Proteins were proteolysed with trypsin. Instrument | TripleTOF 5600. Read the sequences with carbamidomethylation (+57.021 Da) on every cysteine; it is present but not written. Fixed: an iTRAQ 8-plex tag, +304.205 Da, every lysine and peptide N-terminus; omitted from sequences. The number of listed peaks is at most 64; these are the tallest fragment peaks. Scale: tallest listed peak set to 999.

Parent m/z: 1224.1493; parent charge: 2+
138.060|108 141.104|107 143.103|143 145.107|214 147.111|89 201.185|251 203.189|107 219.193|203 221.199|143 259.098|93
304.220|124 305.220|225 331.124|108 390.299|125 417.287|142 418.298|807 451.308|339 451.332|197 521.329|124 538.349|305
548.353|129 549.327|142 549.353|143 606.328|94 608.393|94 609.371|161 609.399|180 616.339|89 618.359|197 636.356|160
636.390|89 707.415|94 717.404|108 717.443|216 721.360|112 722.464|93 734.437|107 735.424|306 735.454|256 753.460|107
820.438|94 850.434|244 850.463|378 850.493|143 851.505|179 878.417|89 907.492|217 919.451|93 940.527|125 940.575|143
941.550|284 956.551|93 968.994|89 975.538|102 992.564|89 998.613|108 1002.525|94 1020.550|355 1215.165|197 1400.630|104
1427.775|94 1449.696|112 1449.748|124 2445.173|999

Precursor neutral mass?
2446.284 Da. Working: subtract the proton mass 1.00728 from the m/z, then multiply by 2.

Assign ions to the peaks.
538.349 y2 +SK, 609.399 y3 +A, 722.464 y4 +I, 851.505 y5 +E, 1427.775 y10, 418.298 b1 +I, 549.327 b2 +M, 735.424 b4 +SV, 850.463 b5 +N(deam), 907.492 b6 +G, 1020.550 b7 +L, 1449.748 b11, 521.329 y2-NH3, 618.359 b3-H2O, 390.299 a1, 1215.165 parent-H2O(2+), 331.124 internal-SEN

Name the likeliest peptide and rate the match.
IMSVN(deam)GLSENVFEIASK
Certainty: 0.99

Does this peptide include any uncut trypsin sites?
None.

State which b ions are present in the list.
b1, b2, b4, b5, b6, b7 and b11.

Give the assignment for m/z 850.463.
Identity of m/z 850.463: b5 - the first 5 residues (IMSVN), charge 1+.

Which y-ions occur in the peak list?
y2, y3, y4, y5 and y10.